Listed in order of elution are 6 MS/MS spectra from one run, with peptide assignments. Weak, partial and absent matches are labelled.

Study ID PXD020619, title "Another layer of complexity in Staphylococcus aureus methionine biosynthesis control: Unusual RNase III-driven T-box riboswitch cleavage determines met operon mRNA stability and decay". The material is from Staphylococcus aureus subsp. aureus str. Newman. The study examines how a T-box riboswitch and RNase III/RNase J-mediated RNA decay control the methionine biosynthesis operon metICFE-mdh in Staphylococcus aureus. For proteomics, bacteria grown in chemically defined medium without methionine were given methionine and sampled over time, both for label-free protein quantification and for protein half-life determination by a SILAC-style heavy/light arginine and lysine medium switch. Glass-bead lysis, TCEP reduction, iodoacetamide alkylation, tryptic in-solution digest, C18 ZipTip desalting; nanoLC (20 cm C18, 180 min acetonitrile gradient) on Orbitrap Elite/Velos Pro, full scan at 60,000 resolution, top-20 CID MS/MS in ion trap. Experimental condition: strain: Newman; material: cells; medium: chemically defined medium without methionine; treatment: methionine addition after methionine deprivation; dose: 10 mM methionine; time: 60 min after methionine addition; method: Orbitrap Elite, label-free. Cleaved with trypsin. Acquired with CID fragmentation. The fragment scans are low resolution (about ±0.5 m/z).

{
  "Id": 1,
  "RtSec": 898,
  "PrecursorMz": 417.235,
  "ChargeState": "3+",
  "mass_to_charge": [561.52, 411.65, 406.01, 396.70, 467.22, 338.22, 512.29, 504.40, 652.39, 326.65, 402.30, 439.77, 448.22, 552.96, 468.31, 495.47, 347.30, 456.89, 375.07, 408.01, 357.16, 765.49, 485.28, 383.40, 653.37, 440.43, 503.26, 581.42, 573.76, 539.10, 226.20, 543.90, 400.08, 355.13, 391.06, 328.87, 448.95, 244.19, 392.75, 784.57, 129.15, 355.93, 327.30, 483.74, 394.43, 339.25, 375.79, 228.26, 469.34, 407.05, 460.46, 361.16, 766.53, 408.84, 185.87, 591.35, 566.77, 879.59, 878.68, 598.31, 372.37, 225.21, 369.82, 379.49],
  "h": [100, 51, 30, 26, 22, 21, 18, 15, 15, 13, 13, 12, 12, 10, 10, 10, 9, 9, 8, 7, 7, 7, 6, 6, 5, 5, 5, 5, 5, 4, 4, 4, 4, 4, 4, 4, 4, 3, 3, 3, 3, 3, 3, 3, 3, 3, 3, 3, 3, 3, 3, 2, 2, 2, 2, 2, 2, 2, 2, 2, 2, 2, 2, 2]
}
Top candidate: KNEIIK[Carbamidomethyl]EYR - leaning, 75%
Ion assignments: y2 = 338.22; y3 = 467.22; y4 = 652.39; y4 2+ = 326.65; y6 = 878.68; y6 2+ = 439.77; y7 2+ = 504.40; y8 2+ = 561.52; b3 = 372.37; b4 = 485.28; b5 = 598.31; b7 2+ = 456.89; y7-H2O 2+ = 495.47; b2-H2O = 225.21; b2-NH3 = 226.20; b7-H2O 2+ or b7-NH3 2+ = 448.22; p-H2O 3+ = 411.65; y4 13C = 653.37

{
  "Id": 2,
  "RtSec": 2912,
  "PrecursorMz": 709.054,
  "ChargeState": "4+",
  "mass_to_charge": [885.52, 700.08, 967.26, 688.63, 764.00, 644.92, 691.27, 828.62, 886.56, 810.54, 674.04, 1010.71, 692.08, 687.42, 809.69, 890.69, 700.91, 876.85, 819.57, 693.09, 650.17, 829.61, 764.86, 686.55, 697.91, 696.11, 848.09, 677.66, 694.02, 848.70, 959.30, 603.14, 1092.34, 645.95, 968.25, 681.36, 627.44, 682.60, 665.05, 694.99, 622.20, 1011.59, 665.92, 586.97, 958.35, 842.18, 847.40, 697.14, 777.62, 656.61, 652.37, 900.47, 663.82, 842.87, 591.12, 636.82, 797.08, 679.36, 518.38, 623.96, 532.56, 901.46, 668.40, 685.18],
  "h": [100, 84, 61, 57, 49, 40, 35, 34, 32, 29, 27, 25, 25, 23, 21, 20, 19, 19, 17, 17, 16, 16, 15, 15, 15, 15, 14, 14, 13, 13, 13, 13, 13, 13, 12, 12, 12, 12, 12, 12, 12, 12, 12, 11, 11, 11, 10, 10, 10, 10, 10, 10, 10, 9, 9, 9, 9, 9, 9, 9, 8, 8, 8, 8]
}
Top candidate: YKNPM[Oxidation]YSYNEDGTEHYYEFHTK selected as M+1 - fairly confident, 90%; YKNP[Oxidation]MYSYNEDGTEHYYEFHTK selected as M+1 - doubtful, 5%
Same sequence; the site is what is uncertain.
Intensity explained: 27%
Organism: Staphylococcus aureus
Ion assignments (top candidate): y12 2+ = 764.00; y13 2+ = 828.62; y14 2+ = 885.52; y15 2+ = 967.26; y16 2+ = 1010.71; b5 = 650.17; b7 = 900.47; y15 3+ or b10-H2O 2+ = 644.92

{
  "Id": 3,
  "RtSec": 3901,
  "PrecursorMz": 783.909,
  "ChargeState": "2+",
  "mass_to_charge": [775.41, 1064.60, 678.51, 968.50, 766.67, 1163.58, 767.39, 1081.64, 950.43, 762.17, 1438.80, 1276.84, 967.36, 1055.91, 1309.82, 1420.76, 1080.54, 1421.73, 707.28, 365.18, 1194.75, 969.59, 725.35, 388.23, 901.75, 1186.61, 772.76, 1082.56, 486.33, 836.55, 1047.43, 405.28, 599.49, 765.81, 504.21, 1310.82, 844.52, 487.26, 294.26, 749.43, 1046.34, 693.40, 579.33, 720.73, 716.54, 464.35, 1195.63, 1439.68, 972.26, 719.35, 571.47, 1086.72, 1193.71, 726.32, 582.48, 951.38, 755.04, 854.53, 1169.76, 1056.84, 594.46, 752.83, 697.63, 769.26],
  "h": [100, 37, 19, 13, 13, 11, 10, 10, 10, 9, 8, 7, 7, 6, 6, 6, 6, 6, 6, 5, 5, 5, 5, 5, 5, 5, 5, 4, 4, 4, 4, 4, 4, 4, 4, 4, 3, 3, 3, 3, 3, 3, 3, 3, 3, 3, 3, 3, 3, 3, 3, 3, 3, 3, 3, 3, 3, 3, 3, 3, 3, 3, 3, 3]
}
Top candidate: KEDIINQ[Deamidated]MYQGVK - doubtful, 35%; KEDIIN[Deamidated]QMYQGVK - doubtful, 20%; KEDIINQMYQGVK selected as M+1 - doubtful, 5%
Either deamidation, or the instrument picked a heavier isotope.
Ion assignments (top candidate): y5 = 594.46; y7 = 854.53; y8 = 968.50; y9 = 1081.64; y10 = 1194.75; y11 = 1309.82; y12 = 1438.80; b4 = 486.33; b5 = 599.49; y8-H2O = 950.43; y9-NH3 = 1064.60; b5-NH3 = 582.48; a5 = 571.47; y8-H2O 13C = 951.38; y8 13C = 969.59; y9 13C = 1082.56; y10 13C = 1195.63; y11 13C = 1310.82; y12 13C = 1439.68

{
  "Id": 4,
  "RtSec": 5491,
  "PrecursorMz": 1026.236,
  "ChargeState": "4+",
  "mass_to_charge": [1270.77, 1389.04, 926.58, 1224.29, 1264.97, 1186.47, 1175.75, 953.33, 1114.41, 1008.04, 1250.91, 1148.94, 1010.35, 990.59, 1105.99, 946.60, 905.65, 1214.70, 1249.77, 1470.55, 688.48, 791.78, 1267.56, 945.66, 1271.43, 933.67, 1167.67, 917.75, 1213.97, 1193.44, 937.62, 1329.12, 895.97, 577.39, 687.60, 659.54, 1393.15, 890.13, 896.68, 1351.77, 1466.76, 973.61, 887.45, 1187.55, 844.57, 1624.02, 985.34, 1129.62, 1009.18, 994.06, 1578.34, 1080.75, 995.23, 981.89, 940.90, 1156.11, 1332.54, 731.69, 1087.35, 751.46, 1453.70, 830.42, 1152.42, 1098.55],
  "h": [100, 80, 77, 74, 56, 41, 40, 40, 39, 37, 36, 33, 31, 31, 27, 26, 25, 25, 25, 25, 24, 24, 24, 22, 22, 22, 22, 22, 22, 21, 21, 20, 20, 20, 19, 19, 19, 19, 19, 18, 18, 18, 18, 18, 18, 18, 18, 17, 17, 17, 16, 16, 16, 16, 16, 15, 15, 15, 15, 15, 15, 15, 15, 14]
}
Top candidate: YKGIDAIGQAYHSGDTITGSTVHYVDSGM[Oxidation]DTGEIIEQR selected as M+1 - fairly confident, 95%
Intensity explained: 40%
Organism: Staphylococcus aureus
Ion assignments: y7 = 844.57; y8 = 945.66; y12 = 1351.77; y13 = 1466.76; y16 2+ = 933.67; y21 2+ = 1156.11; y29 2+ = 1578.34; y31 3+ = 1114.41; y33 3+ = 1175.75; y36 3+ = 1270.77; b5 = 577.39; b12 2+ = 659.54; b17 2+ = 895.97; b26 3+ = 917.75; b33 3+ = 1148.94; b34 3+ = 1186.47; b35 3+ = 1224.29; b14 2+ or y20-H2O 3+ = 731.69; b9 or b18 2+ = 946.60; y20 2+ or b32 3+ = 1105.99; y11 or y36-H2O 3+ = 1264.97

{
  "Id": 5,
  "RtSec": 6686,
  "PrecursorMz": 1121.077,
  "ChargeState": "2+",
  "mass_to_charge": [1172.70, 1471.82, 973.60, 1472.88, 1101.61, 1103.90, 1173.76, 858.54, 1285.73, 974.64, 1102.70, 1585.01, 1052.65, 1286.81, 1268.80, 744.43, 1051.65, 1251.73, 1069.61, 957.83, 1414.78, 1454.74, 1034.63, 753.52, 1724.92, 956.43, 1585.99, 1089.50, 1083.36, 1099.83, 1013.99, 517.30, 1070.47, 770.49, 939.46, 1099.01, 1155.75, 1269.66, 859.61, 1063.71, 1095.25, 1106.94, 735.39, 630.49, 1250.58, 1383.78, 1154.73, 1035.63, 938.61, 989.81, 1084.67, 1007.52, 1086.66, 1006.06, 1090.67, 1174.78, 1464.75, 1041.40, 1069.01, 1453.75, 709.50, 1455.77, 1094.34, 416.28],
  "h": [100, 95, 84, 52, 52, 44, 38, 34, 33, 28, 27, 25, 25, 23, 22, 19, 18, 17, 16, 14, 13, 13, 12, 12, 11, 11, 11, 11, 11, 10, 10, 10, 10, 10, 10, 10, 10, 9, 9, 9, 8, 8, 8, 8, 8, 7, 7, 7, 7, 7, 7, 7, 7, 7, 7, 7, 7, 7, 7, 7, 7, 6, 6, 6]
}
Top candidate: VDLNNTIGEIAQN[Deamidated]NNLTQLR - fairly confident, 90%; VDLNNTIGEIAQNN[Deamidated]NLTQLR - doubtful, 5%
Same sequence; the site is what is uncertain.
Intensity explained: 81%
Organism: Staphylococcus aureus
Ion assignments (top candidate): y3 = 416.28; y4 = 517.30; y5 = 630.49; y6 = 744.43; y7 = 858.54; y8 = 973.60; y9 = 1101.61; y10 = 1172.70; y11 = 1285.73; y12 = 1414.78; y13 = 1471.82; y14 = 1585.01; y17 2+ = 957.83; y18 2+ = 1013.99; b7 = 770.49; b9 = 956.43; b10 = 1069.61; b12 = 1268.80; b13 = 1383.78; b16 = 1724.92; y9-NH3 = 1084.67; y10-H2O = 1154.73; y13-H2O = 1453.75; y13-NH3 = 1454.74; b7-NH3 = 753.52; b9-H2O = 938.61; b9-NH3 = 939.46; b10-H2O = 1051.65; b10-NH3 = 1052.65; b12-H2O = 1250.58; b12-NH3 = 1251.73; y7 13C = 859.61; y8 13C = 974.64; b10 13C = 1070.47; y9 13C = 1102.70; y10 13C = 1173.76; b12 13C = 1269.66; y11 13C = 1286.81; y13-NH3 13C = 1455.77; y13 13C = 1472.88; y14 13C = 1585.99

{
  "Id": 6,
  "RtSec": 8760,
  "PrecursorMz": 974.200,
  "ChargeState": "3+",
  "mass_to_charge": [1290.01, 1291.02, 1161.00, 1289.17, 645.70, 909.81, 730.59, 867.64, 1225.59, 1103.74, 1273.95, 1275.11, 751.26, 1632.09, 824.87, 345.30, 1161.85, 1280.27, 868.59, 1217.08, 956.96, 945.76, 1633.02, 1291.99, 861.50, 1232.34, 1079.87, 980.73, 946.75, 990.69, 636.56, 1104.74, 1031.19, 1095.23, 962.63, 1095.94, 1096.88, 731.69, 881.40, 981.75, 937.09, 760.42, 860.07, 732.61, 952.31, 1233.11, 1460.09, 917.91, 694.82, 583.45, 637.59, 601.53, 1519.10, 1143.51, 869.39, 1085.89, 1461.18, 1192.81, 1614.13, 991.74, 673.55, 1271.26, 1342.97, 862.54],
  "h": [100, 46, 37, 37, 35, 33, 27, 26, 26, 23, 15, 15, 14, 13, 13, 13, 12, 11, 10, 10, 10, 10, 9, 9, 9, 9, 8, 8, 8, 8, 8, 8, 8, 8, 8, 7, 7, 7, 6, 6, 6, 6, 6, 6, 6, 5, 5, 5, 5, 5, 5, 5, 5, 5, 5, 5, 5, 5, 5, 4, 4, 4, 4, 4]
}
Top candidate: [Delta:H(2)C(2)]-LGFKEMEEIGLSTGLPLVLHGGTGIPTK - fairly confident, 85%
Intensity explained: 77%
Organism: Staphylococcus aureus
Ion assignments: y3 = 345.30; y7 = 673.55; y9 = 867.64; y10 = 980.73; y11 = 1079.87; y12 = 1192.81; y13 = 1290.01; y13 2+ = 645.70; y15 = 1460.09; y17 2+ = 824.87; y18 2+ = 881.40; y19 2+ = 909.81; y22 2+ = 1095.23; y23 2+ = 1161.00; y24 2+ = 1225.59; b5 = 601.53; b7 = 861.50; b8 = 990.69; b9 = 1103.74; b11 = 1273.95; b14 = 1519.10; b15 = 1632.09; b24 2+ = 1232.34; b5-H2O = 583.45; b12-H2O = 1342.97; b14-H2O 2+ = 751.26; b15-H2O = 1614.13; y8 or y15 2+ = 730.59; b25 2+ or y25 2+ = 1289.17; b7 13C = 862.54; y9 13C = 868.59; y10 13C = 981.75; b8 13C = 991.74; b9 13C = 1104.74; b11 13C = 1275.11; y13 13C = 1291.02; y15 13C = 1461.18; b15 13C = 1633.02